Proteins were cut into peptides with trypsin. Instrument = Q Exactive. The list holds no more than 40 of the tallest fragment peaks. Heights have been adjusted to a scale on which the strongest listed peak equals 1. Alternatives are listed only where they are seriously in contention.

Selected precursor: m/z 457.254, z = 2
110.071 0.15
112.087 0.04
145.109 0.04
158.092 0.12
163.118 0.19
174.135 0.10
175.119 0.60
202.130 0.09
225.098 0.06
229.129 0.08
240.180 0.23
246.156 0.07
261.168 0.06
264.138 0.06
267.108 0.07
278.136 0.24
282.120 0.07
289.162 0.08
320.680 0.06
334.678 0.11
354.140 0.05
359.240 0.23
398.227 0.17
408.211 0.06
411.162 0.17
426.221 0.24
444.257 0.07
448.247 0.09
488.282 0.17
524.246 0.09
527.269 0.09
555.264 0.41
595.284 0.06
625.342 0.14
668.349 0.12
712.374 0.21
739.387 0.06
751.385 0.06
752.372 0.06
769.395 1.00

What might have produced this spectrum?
{"(itraq4)-GSHELAR": "99%"}

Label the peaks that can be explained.
  110.07 immonium H
  112.09 immonium R-NH3
  145.11 tag ion
  158.09 y1-NH3+
  174.14 a1+
  175.12 y1+
  202.13 b1+
  225.10 SH internal
  229.13 y2-NH3+
  246.16 y2+
  261.17 a2+
  267.11 HE internal
  278.14 b4++
  289.16 b2+
  334.68 b5++
  354.14 SHE internal
  359.24 y3+
  398.23 a3+
  408.21 b3-H2O+
  426.22 b3+
  448.25 p-H2O++
  488.28 y4+
  527.27 a4+
  555.26 b4+
  625.34 y5+
  668.35 b5+
  712.37 y6+
  739.39 b6+

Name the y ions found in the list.
y1, y2, y3, y4, y5 and y6.

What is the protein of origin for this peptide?
Isoform 5 of Outer dense fiber protein 2 (Odf2, A3KGV1-5), residues 639 to 645 (other genes whose proteins hold it: 1).

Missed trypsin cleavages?
None.